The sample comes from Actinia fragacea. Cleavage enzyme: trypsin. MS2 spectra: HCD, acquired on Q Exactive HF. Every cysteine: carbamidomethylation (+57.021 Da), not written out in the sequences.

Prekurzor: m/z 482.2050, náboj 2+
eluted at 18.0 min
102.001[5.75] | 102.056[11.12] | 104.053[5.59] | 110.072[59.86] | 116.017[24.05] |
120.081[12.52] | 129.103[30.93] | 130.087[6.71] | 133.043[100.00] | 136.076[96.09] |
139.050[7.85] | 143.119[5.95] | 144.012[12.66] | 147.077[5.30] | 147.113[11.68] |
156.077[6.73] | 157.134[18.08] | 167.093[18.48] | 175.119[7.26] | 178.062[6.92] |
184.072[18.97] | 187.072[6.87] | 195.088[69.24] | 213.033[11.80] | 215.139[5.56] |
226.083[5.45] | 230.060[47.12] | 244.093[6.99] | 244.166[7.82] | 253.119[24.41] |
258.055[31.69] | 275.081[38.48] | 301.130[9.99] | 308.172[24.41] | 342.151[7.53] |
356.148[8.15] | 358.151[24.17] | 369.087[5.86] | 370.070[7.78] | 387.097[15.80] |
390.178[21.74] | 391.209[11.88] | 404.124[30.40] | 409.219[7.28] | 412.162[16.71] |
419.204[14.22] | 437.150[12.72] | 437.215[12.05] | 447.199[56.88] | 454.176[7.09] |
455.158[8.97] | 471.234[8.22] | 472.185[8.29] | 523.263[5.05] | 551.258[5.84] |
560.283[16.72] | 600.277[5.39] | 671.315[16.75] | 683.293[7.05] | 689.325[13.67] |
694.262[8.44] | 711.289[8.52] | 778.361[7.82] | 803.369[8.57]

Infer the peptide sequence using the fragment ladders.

In neutral form, the 2+ precursor at m/z 482.2050 has a mass of 962.395 Da.

With water plus a proton (19.018) as the starting point, the y ladder from the C-terminus reads:
y2 253.119: +234.101 = a gap (could be A + Y, or F + S, or H + P, in either order)
y3 390.178: +137.059 = H
y4 447.199: +57.021 = G
y5 560.283: +113.084 = L/I
y6 689.325: +129.042 = E
y7 803.369: +114.044 = N
The gap from the last y ion to the whole peptide (MH+) is 160.03, which corresponds to C(+57.02)

b series from the N-terminal end, starting value H+ (1.007):
b2 275.081: +274.074 = a gap (could be C(+57.02) + N, in either order)
b3 404.124: +129.043 = E
b(n) 711.289: +307.165 = a stretch that the mass alone does not identify
What is left from the last b ion to MH+ less water: 234.10 = a gap (could be A + Y, or F + S, or H + P, in either order)

Reading, N- to C-terminus: CNELGH{234.101} (unresolved stretches are given as masses). Any L could be I.

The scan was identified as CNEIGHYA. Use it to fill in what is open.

Gap 234.101 -> YA (234.100)
The peptide's calculated mass is 962.392 Da.

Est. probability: 99%
Assignments: {"y2 +YA": 253.119, "y3 +H": 390.178, "y4 +G": 447.199, "y5 +I": 560.283, "y6 +E": 689.325, "y7 +N": 803.369, "b2 +CN": 275.081, "b3 +E": 404.124, "b6 +IGH": 711.289, "b6²⁺": 356.148, "y6-H2O": 671.315, "b2-NH3": 258.055, "b3-NH3": 387.097, "b6-NH3": 694.262, "a1": 133.043, "a6": 683.293, "internal GH-CO": 167.093, "internal GH": 195.088, "internal NE-H2O": 226.083, "internal NE": 244.093, "internal HY": 301.130, "internal IGH": 308.172, "internal GHY": 358.151, "internal EIGH": 437.215, "internal IGHY": 471.234, "E immonium": 102.056, "H immonium": 110.072, "Y immonium": 136.076}